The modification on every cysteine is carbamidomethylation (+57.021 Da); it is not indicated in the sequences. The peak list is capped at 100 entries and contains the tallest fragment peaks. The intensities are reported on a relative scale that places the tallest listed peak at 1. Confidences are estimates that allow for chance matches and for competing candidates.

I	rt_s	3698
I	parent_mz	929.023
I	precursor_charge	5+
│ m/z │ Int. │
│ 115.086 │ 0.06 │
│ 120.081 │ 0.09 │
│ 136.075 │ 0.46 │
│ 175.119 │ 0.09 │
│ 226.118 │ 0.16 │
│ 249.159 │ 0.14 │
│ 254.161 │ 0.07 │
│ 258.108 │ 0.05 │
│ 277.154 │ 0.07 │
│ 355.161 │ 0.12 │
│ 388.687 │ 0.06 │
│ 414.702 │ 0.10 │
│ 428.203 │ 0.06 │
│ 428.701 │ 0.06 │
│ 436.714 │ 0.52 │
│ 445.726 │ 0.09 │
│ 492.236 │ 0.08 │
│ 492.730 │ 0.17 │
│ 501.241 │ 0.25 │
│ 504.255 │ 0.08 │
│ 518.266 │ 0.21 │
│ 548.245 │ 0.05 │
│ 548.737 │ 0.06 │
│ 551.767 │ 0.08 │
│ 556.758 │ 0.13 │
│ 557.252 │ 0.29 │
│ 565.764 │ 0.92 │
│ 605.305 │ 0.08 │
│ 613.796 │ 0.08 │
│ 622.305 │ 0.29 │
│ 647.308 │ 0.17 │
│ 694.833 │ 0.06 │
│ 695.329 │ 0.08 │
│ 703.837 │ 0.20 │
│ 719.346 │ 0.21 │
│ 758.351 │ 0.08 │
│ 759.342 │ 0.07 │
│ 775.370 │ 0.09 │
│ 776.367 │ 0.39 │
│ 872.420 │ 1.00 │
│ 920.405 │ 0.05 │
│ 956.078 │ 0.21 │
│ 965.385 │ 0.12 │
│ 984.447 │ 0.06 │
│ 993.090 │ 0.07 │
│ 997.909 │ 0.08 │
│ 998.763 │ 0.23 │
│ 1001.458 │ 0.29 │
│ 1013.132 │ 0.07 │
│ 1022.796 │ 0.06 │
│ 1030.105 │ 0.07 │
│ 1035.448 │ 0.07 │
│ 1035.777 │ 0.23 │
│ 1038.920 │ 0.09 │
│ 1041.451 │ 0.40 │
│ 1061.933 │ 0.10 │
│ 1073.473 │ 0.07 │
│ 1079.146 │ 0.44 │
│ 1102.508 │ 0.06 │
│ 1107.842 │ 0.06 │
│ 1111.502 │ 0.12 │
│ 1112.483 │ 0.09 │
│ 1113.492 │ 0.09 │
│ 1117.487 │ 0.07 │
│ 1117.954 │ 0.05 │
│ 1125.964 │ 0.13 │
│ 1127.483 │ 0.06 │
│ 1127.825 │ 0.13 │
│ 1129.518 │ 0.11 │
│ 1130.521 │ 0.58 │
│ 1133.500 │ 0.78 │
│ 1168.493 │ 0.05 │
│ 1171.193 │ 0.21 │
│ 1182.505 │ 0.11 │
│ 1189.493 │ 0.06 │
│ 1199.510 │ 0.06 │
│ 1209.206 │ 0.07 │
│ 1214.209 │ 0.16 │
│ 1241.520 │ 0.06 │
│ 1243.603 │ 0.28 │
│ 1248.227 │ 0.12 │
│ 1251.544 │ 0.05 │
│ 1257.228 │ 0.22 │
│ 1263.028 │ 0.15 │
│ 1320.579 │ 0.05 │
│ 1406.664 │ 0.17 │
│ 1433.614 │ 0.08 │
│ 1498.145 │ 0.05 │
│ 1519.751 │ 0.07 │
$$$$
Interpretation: unknown

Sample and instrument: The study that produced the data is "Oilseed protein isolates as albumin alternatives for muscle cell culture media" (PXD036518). The sample: organism: Glycine max; material: soybean protein isolate; extract: alkaline extraction, acid precipitation, soluble at pH 7.2, ultrafiltration 3 kDa. Digest: trypsin. Mass spectrometer: Orbitrap Exploris 480. Fragmentation method: HCD.